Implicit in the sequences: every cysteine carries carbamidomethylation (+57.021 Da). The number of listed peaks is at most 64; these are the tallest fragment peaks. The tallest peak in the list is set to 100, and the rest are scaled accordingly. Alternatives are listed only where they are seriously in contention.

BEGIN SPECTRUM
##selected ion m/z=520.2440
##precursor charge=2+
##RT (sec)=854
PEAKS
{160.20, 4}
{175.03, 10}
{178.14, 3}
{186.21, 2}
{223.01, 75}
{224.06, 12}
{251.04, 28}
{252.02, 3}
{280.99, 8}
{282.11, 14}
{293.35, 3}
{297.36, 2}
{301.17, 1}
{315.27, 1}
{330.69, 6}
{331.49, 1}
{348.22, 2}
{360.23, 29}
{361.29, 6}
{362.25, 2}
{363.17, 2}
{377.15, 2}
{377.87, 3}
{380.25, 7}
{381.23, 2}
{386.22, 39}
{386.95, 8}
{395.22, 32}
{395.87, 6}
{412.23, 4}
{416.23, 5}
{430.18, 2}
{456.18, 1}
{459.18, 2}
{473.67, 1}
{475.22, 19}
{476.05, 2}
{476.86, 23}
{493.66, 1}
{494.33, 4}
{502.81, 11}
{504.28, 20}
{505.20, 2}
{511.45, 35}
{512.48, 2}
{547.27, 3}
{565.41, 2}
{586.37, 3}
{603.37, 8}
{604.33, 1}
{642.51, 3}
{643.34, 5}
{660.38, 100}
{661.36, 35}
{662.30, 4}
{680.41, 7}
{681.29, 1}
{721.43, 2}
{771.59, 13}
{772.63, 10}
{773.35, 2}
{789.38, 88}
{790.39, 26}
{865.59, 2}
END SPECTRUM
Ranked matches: {"SYEGQDGKR": "99%"}
Modifications: none | Formula: C42H66N14O17 | Error: +0.4 ppm | Matched intensity: 76% | Bond coverage: 7 of 8 | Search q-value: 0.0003 | Protein match: Single-stranded DNA-binding protein (HNR31_001118, A0A7V9Z5J9) | Observed mass: 1038.473 Da | Residues the ladder does not order: G7-K8
Fragment ions:
175.03,y1
360.23,y3
475.22,y4
603.37,y5
660.38,y6
330.69,y6^2+
789.38,y7
395.22,y7^2+
476.86,y8^2+
251.04,b2
380.25,b3
586.37,y5-17
643.34,y6-17
386.22,y7-18^2+
547.27,b5-18
223.01,a2
511.45,parent-18^2+
361.29,y3 iso1
381.23,b3 iso1
476.05,y4 iso1
604.33,y5 iso1
661.36,y6 iso1
790.39,y7 iso1

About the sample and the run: Sampled organism(s): Thermaerobacillus caldiproteolyticus. Proteins were subjected to digestion with trypsin. Mass spectrometer: LTQ Orbitrap Elite. Fragmentation method: CID. Low-resolution MS/MS; allow 0.5 m/z on fragment masses.